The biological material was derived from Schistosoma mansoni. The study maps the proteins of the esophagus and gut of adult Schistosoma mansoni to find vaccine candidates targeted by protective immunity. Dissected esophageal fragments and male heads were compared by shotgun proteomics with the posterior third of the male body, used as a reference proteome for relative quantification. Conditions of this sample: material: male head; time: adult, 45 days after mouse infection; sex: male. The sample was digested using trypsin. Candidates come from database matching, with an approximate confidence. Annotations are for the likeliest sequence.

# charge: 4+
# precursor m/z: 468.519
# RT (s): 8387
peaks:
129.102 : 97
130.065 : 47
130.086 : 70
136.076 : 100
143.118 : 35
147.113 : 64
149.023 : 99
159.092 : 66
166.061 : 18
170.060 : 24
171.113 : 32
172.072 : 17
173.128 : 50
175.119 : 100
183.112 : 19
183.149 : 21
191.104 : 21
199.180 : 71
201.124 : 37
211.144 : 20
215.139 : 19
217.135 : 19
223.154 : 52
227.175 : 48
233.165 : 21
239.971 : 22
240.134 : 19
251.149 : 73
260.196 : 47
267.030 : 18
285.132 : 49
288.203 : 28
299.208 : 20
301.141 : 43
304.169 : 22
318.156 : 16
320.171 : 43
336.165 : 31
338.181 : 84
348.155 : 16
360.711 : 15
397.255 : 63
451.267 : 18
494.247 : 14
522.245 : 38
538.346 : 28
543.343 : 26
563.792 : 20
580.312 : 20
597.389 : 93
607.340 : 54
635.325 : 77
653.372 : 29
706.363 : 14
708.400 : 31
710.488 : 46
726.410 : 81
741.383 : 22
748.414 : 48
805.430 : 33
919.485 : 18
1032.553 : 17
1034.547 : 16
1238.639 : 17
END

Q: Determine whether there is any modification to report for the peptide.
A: No modifications to list.

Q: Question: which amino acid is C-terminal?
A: Lysine, symbol K.

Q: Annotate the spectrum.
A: 147.113 is y1, 260.196 is y2, 397.255 is y3, 726.410 is y6, 211.144 is b2, 635.325 is b5, 748.414 is b6, 1032.553 is b9, 129.102 is y1-H2O, 130.086 is y1-NH3, 708.400 is y6-H2O, 183.149 is a2, 318.156 is int(PTH-H2O), 320.171 is int(SIH-H2O), 336.165 is int(PTH), 338.181 is int(SIH), 451.267 is int(SIHI), 522.245 is int(PTHW), 159.092 is immonium W

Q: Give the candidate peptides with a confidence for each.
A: LPTHWLLGNIESIHIK
P(correct): 99%